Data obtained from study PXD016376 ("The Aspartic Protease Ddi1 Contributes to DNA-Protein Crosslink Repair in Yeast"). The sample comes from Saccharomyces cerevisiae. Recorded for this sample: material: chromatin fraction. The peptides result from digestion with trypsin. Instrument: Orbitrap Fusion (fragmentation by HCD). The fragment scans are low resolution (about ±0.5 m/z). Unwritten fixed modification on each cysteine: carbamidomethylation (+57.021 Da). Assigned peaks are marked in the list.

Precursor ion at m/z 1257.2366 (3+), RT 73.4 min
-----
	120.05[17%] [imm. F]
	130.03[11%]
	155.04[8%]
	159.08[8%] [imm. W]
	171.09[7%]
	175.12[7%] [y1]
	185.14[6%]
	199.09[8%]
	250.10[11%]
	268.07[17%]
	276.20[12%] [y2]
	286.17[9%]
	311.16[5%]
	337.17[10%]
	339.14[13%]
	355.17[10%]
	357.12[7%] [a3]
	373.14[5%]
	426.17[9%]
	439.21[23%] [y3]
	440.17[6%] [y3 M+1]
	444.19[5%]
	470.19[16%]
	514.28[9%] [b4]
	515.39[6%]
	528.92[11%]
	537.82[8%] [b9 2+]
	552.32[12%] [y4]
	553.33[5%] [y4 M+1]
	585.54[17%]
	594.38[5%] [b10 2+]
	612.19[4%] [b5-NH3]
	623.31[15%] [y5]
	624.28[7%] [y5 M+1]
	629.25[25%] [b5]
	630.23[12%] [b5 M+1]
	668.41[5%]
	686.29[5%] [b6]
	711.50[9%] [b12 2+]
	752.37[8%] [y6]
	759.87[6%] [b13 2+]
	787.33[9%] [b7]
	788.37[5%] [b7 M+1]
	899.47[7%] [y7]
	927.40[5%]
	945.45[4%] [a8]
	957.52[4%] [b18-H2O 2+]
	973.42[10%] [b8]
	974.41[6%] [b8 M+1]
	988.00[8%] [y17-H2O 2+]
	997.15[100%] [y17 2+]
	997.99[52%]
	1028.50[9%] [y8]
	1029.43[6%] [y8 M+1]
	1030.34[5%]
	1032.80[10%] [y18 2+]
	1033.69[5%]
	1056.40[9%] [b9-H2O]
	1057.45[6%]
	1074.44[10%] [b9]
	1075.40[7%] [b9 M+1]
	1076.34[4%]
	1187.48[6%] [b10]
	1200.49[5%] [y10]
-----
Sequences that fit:
  RVEEN(deam)GTWTLFSPTSAPGLSDCYGDEFEALYTR (fairly confident)
Mods: deamidation on N5; Formula: C166H241N41O58S; Calculated mass: 3768.6890 Da; Precursor error: -0.3 ppm; Bond coverage: 20 of 32; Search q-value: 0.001; Source protein: Ribonucleoside-diphosphate reductase large chain 1 (RNR1, P21524); Location: 341-373; Neutral mass: 3768.688 Da